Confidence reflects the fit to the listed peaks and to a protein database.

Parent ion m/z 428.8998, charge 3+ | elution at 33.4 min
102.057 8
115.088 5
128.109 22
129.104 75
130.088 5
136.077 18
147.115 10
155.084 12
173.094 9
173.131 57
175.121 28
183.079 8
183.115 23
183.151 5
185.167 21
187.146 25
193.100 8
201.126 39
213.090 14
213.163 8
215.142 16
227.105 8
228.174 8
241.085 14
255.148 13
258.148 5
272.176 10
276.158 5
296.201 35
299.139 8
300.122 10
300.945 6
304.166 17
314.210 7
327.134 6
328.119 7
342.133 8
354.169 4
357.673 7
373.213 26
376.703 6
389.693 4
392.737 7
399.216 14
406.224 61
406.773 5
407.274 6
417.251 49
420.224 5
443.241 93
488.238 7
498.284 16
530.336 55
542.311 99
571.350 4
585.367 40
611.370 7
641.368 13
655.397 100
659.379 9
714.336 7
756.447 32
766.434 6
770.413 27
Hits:
1. IKIESPEDPEK (90%)
Molecular formula: C56H93N13O21
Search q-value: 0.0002
Source protein: DNA-directed RNA polymerase subunit beta (rpoB, A0A9Q3SW08)
Residues the ladder does not order: I1-S5, P6-E7
Matched peaks: [(147.115, "y_1"), (276.158, "y_2"), (373.213, "y_3"), (488.238, "y_4"), (714.336, "y_6"), (357.673, "y_6++"), (571.350, "b_5"), (129.104, "y_1-H2O"), (130.088, "y_1-NH3"), (258.148, "y_2-H2O"), (102.057, "immonium E")]
Further peaks fit a co-eluting peptide: VTLVGNPR/2 at m/z 428.26, with y_1 175.121, b_2 201.126, y_2 272.176, b_3 314.210, y_4 443.241, y_5 542.311, y_6 655.397, y_7 756.447

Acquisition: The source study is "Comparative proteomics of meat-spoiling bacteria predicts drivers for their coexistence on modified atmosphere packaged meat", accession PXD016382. The digestion used trypsin. Instrument used: Q Exactive HF-X. Fragmentation used: HCD.